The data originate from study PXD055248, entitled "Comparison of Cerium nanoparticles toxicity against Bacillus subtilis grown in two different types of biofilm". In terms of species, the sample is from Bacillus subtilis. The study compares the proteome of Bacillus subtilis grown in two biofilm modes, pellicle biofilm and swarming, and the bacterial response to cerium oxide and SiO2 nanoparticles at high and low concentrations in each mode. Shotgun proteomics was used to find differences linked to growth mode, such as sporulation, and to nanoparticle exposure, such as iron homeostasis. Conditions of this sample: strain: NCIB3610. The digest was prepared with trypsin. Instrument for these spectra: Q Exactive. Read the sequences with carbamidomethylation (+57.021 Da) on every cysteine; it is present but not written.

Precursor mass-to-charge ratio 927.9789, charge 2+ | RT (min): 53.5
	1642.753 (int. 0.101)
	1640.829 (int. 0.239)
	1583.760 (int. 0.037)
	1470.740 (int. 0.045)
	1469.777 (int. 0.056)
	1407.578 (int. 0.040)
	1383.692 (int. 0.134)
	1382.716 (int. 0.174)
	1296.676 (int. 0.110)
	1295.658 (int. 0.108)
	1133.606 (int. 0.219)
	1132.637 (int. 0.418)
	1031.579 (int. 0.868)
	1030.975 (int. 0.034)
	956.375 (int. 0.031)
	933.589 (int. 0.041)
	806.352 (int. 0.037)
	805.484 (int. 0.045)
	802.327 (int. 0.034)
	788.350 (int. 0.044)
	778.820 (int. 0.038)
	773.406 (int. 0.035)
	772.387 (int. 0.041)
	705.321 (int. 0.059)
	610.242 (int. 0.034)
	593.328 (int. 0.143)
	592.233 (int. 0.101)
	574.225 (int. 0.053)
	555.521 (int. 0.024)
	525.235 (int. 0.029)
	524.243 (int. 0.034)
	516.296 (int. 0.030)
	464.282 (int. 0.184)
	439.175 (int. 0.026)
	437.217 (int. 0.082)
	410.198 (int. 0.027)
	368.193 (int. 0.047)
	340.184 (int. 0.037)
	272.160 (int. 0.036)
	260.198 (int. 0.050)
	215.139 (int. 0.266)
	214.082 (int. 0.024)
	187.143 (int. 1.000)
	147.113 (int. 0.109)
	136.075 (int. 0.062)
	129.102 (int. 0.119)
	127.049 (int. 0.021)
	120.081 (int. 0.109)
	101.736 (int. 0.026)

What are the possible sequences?
TIGGGSSYTPELVEGFIK
P(correct): 99%

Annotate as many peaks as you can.
  120.081 imm. F
  129.102 y1-18
  136.075 imm. Y
  147.113 y1
  187.143 a2
  215.139 b2
  260.198 y2
  272.160 b3
  368.193 b5-18
  464.282 y4
  516.296 y9^2+
  593.328 y5
  705.321 b8-18
  805.484 y7
  806.352 b9-18
  1031.579 y9
  1132.637 y10
  1382.716 y12
  1469.777 y13
  1640.829 y16